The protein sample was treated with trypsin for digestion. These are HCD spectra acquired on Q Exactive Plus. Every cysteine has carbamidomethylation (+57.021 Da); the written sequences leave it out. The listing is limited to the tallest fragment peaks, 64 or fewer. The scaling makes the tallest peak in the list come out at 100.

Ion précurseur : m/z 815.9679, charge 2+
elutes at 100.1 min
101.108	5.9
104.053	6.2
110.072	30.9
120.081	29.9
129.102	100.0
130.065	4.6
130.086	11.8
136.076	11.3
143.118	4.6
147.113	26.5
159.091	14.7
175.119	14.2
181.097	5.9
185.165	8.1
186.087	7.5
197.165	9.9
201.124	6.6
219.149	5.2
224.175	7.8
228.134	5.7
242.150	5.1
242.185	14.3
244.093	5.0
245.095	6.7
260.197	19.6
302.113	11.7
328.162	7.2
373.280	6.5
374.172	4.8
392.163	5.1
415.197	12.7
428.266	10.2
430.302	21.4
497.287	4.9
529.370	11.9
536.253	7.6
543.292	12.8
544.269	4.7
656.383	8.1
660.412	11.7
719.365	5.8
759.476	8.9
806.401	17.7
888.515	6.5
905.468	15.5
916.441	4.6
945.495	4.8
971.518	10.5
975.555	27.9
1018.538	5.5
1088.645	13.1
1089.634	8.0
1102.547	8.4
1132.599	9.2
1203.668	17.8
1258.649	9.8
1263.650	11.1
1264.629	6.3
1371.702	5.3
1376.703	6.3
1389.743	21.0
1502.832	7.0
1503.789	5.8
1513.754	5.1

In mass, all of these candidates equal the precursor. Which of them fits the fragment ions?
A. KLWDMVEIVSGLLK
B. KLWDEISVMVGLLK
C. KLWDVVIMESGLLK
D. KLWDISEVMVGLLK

D
How many b and y ions does each candidate match? 12 for A, 17 for B, 12 for C and 19 for D.

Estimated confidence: very strong
Marked peaks: 101.108 -> a1, 104.053 -> M immonium, 129.102 -> y1-H2O, 130.086 -> y1-NH3, 147.113 -> y1, 159.091 -> W immonium, 201.124 -> internal IS, 224.175 -> b2-H2O, 242.185 -> b2, 260.197 -> y2, 302.113 -> internal WD, 373.280 -> y3, 415.197 -> internal LWD, 428.266 -> b3, 430.302 -> y4, 529.370 -> y5, 543.292 -> b4, 656.383 -> b5, 660.412 -> y6, 759.476 -> y7, 888.515 -> y8, 971.518 -> b8, 975.555 -> y9, 1088.645 -> y10, 1203.668 -> y11, 1258.649 -> b11, 1389.743 -> y12, 1502.832 -> y13